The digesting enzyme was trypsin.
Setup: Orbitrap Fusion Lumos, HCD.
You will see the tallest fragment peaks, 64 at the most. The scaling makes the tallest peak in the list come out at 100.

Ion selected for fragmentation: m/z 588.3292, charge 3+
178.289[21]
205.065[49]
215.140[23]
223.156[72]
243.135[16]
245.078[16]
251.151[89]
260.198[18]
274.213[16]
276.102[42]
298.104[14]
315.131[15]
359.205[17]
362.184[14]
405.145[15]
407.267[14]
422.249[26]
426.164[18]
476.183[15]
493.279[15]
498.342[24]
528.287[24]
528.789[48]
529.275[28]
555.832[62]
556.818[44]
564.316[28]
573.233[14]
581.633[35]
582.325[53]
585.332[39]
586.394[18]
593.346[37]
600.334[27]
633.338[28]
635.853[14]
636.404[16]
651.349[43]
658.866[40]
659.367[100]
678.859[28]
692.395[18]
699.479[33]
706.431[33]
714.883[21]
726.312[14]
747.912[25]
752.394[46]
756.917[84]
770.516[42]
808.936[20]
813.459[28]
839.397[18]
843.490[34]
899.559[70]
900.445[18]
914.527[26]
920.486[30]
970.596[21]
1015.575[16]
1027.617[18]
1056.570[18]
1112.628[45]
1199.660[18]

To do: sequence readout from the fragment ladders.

Precursor (3+) at m/z 588.3292: neutral mass 1761.966 Da.

The y-ion series, read from the C-terminus, with a start of 19.018 (water plus a proton):
y2 260.198: +241.180 = possibly K + L/I (order not shown)
y3 407.267: +147.069 = F
y4 593.346: +186.079 = W
y5 706.431: +113.085 = L/I
y6 843.490: +137.059 = H
y7 914.527: +71.037 = A
y8 1015.575: +101.048 = T
y9 1112.628: +97.053 = P
y10 1199.660: +87.032 = S
Subtracting the last y ion from MH+: 563.31 = residues left unassigned

b fragments, read from the N-terminus, starting with one proton (1.007):
b2 251.151: +250.144 = possibly H + L/I (order not shown)
b4 493.279: +242.128 = possibly E + L/I, or K + N (order not shown)
b5 564.316: +71.037 = A
b6 651.349: +87.033 = S
b ion 920.486: +269.137 = residues left unassigned

Sequence with mass gaps: <gap 250.144><gap 242.128>ASPTAHLWF<gap 241.180>. Mass does not tell L from I, so L stands for either.

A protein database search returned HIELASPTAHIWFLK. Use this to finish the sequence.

Gap 250.144 -> HI (250.143)
Gap 242.128 -> EL (242.127)
Gap 241.180 -> LK (241.179)
Total: 1761.957 Da calculated, 1761.966 Da from the precursor.

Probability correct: 99%
Fragment annotation: 251.151 b2 | 756.917 y13^2 | 223.156 a2 | 582.325 precursor-18^3 | 752.394 b13^2 | 1112.628 y9 | 556.818 y9^2 | 651.349 b6 | 593.346 y4 | 843.490 y6 | 706.431 y5 | 920.486 b9 | 678.859 b12^2 | 633.338 b6-18 | 529.275 b10^2 | 813.459 y14^2 | 564.316 b5 | 600.334 y10^2 | 914.527 y7 | 422.249 y6^2 | 747.912 y13-18^2 | 215.140 int(IE-28) | 808.936 b14^2 | 260.198 y2 | 1199.660 y10 | 692.395 y12^2 | 243.135 int(IE) | 1015.575 y8 | 493.279 b4 | 635.853 y11^2 | 362.184 b3-18 | 407.267 y3